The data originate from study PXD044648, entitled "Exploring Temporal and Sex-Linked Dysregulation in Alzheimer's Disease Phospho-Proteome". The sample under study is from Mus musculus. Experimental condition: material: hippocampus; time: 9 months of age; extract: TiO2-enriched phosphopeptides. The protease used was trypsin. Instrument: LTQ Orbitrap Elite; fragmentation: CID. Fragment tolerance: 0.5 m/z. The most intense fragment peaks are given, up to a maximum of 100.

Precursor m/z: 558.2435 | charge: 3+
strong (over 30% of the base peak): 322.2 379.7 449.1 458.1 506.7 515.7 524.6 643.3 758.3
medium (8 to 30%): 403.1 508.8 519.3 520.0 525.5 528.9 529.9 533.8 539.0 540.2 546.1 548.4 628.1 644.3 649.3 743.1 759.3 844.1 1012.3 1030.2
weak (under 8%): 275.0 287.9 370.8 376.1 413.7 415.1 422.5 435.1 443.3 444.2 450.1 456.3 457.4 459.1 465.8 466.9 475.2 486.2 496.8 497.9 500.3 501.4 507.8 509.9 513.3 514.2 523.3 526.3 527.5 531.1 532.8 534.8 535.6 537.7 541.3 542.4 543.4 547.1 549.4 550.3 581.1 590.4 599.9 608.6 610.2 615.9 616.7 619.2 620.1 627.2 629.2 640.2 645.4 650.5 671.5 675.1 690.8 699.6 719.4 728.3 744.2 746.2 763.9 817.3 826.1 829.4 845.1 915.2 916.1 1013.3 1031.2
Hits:
#1 MS[Phospho]ESLDTADPAVTGAK (good)
#2 MSES[Phospho]LDTADPAVTGAK (speculative)
Too few site-determining ions to place the modification firmly.
Mass error: +1.4 ppm; Backbone bonds with an ion: 9 of 15; From protein: Ras-related protein Rab-3A (Rab3a, P63011); Residues: 187-202; Species: Mus musculus; Neutral mass: 1671.709 Da; Stretches of unproven order: M1-L5, G14-K16
What each peak is (top candidate): y3 at 275.0 | y7++ at 322.2 | y4 at 376.1 | y8++ at 379.7 | b8-H2O++ at 449.1 | b8++ at 458.1 | y5 at 475.2 | b9-H2O++ at 506.7 | b9++ at 515.7 | y6 at 546.1 | y6 M+1 at 547.1 | b5 at 628.1 | b5 M+1 at 629.2 | y7 at 643.3 | y7 M+1 at 644.3 | b12++ at 649.3 | b6 at 743.1 | b6 M+1 at 744.2 | b7-H3PO4 at 746.2 | y8 at 758.3 | y8 M+1 at 759.3 | b7-H2O at 826.1 | y9 at 829.4 | b7 at 844.1 | b7 M+1 at 845.1 | b8 at 915.2 | b8 M+1 at 916.1 | b9-H2O at 1012.3 | b9-H2O M+1 at 1013.3 | b9 at 1030.2 | b9 M+1 at 1031.2